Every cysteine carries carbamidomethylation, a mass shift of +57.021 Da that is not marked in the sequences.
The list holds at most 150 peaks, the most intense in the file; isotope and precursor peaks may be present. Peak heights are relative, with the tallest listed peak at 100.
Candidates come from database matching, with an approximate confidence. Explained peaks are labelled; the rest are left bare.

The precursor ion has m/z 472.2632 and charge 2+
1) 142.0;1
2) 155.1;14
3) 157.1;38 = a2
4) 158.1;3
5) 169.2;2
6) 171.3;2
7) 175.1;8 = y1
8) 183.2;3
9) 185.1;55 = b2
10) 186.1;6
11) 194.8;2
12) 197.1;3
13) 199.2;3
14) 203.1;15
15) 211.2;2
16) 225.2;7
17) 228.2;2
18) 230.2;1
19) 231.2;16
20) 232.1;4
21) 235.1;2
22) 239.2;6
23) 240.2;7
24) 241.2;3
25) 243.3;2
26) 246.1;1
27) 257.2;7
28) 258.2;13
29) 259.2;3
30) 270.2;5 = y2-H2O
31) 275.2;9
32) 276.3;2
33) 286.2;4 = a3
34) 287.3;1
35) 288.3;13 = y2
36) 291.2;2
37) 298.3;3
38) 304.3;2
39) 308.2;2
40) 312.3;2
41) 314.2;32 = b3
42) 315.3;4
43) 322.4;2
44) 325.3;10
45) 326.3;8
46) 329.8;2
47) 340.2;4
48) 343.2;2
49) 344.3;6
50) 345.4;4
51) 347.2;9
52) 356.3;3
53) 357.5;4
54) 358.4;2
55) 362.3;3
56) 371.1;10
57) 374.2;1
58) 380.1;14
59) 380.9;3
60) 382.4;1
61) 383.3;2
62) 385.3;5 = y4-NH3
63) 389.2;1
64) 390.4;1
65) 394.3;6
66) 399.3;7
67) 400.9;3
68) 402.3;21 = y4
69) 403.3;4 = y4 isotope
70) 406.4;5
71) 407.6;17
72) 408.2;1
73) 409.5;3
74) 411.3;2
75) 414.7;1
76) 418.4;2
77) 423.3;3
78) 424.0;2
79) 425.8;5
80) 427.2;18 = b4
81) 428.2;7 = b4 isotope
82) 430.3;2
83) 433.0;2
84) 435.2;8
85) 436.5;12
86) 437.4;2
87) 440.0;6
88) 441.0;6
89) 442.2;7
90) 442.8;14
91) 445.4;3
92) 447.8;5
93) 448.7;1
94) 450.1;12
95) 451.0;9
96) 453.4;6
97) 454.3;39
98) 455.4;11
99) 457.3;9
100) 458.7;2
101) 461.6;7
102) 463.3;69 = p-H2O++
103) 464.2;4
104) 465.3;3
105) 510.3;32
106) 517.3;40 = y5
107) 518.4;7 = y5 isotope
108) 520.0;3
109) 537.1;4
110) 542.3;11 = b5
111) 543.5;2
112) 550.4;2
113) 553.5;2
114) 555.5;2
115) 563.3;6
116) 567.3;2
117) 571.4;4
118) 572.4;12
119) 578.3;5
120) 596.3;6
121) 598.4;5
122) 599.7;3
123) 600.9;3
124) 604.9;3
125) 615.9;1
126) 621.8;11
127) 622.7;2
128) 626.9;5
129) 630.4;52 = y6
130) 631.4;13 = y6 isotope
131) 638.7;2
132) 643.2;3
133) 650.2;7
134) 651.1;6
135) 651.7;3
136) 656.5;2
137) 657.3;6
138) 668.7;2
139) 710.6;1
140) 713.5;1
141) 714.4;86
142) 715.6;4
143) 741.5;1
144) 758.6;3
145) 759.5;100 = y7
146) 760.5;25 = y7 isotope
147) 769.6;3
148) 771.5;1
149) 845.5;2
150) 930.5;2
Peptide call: AIELDGGLR
Match confidence: 99%
Alternatives: nothing close
Share of listed intensity explained: 42%
Bond coverage: 6 of 8
Protein's organism: Trypanosoma brucei

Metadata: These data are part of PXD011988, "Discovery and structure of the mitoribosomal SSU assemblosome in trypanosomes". The sample under study is from Trypanosoma brucei brucei TREU927. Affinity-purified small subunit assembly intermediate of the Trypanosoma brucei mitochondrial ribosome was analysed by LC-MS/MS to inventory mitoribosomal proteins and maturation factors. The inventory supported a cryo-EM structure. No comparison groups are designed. Conditions of this sample: strain: TREU927; material: affinity-purified mitoribosomal small subunit assembly intermediate. The digesting enzyme was trypsin. MS instrument: LTQ Orbitrap Elite. Fragments were measured at unit resolution, so match them within 0.5 m/z.